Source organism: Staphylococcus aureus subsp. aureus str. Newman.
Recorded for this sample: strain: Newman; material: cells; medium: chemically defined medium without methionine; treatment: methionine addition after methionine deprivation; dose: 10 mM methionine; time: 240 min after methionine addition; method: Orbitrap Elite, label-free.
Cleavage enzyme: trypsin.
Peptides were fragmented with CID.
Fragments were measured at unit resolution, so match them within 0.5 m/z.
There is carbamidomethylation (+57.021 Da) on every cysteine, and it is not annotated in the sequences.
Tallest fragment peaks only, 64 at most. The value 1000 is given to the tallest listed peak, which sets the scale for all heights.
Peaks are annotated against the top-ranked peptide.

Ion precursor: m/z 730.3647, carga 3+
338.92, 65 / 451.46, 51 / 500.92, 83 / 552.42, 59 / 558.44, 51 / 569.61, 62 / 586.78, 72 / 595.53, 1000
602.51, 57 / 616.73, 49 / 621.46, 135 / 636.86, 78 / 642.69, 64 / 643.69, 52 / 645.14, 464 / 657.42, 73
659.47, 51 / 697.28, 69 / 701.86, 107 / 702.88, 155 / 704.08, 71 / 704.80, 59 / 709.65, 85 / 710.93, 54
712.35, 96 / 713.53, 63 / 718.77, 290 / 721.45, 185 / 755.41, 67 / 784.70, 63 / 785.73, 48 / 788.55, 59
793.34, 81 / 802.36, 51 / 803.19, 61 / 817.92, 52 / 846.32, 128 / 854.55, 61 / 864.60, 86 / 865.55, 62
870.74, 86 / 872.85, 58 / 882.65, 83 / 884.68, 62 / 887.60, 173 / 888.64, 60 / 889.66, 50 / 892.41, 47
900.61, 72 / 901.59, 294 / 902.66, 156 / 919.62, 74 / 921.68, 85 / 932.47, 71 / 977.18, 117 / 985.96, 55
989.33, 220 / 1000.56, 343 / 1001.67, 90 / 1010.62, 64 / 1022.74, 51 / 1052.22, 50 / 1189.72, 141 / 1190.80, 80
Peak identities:
  621.46 y5
  864.60 y7 +NE
  1189.72 y10 +PEV
  595.53 y10++
  645.14 y11++ +V
  701.86 y12++ +I
  788.55 b7
  901.59 b8 +I
  1000.56 b9 +V
  500.92 b9++
  657.42 b6-H2O
  902.66 b8 13C
  1001.67 b9 13C
  1190.80 y10 13C
Proposed peptides:
* MAEDIDLIVPEVNEPTFTR (0.90)
Modified residues: none; Elemental formula: C96H153N23O33S; Calculated mass: 2188.0722 Da; Error: +0.0 ppm; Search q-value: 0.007; Source protein: Aspartate-semialdehyde dehydrogenase (asd, A0A0H3KGC8); Measured neutral mass: 2188.072 Da